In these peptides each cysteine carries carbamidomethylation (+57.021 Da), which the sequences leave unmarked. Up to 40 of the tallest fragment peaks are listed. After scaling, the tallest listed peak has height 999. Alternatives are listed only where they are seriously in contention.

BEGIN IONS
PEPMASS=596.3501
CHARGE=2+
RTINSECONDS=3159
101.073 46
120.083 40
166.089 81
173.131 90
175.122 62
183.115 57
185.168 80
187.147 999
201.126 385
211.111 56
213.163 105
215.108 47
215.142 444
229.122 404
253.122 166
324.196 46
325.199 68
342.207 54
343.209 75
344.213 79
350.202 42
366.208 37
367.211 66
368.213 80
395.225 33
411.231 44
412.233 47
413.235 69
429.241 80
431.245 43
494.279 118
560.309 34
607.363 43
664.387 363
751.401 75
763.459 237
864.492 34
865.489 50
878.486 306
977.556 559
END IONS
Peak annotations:
ion	m/z
y1	175.12
internal-IV-CO	185.17
a2	187.15
internal-IV	213.16
b2	215.14
b4-H2O	411.23
b4	429.24
y4	494.28
y5	607.36
y6	664.39
y7	763.46
y8	878.49
y9	977.56
Peptide call: TIVDVGLGYVR, probability 99%
Theoretical neutral mass: 1190.6659 Da
Precursor mass error: +16.5 ppm
Share of listed intensity explained: 60%
Backbone bonds with an ion: 7 of 10
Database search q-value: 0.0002
Protein: UvrABC system protein A (uvrA, A0A2X0SCH9)
Residues: 811-821
Observed mass: 1190.686 Da
Stretches of unproven order: T1-I2, G8-V10

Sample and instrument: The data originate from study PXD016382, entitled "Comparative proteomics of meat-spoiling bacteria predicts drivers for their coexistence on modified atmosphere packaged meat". Experimental condition: material: bacterial cells; medium: meat simulation medium; time: exponential growth phase. The digesting enzyme was trypsin. Fragmentation was carried out by HCD, with Q Exactive HF-X as the instrument.